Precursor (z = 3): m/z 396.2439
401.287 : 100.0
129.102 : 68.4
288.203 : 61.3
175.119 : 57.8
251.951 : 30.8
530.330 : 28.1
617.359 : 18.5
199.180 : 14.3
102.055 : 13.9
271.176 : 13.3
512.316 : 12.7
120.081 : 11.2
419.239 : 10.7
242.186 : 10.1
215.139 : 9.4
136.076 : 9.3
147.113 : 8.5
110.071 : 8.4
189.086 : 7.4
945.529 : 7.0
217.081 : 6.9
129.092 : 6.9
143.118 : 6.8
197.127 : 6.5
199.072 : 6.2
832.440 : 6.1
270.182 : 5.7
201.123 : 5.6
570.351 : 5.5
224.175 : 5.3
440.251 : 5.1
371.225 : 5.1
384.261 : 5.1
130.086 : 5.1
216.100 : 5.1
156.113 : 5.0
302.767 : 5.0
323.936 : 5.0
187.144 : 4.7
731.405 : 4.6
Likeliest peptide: LKLTNSEIIR
Probability: 0.95
Mods: none | Error: +1.5 ppm | Neutral mass: 1185.710 Da | Residues the ladder does not order: L1-K2, L3-T4
Assignments:
| m/z | ion |
|---|---|
| 175.119 | y1 |
| 288.203 | y2 |
| 401.287 | y3 |
| 530.330 | y4 |
| 617.359 | y5 |
| 731.405 | y6 |
| 945.529 | y8 |
| 242.186 | b2 |
| 271.176 | y2-NH3 |
| 384.261 | y3-NH3 |
| 512.316 | y4-H2O |
| 224.175 | b2-H2O |
| 187.144 | internal LT-CO |
| 189.086 | internal SE-CO |
| 197.127 | internal LT-H2O |
| 199.072 | internal SE-H2O |
| 215.139 | internal LT |
| 217.081 | internal SE |
| 102.055 | E immonium |

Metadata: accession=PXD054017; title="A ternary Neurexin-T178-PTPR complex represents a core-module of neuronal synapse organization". Species in the dataset: Mus musculus and Rattus norvegicus. The peptides come from proteins digested with trypsin.